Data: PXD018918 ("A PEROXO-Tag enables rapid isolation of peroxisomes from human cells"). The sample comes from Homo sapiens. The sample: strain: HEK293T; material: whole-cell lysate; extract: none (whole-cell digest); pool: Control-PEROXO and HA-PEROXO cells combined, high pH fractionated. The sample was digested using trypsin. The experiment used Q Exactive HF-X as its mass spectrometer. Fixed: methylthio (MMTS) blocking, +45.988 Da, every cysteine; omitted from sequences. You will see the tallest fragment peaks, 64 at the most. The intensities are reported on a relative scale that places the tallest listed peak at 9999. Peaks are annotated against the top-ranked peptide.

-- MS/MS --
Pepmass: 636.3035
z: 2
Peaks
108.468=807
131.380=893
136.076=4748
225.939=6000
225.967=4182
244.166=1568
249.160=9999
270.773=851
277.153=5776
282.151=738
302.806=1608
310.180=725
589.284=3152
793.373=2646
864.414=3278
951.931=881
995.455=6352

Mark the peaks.
| m/z | ion |
|---|---|
| 244.166 | y2 |
| 589.284 | y5 |
| 793.373 | y7 |
| 864.414 | y8 |
| 995.455 | y9 |
| 277.153 | b2 |
| 249.160 | a2 |
| 136.076 | Y immonium |

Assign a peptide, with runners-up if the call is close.
YIMAGFPVCPK
Posterior probability: 99%
Other possibilities: none

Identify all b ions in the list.
b2.

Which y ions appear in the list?
y2, y5, y7, y8 and y9.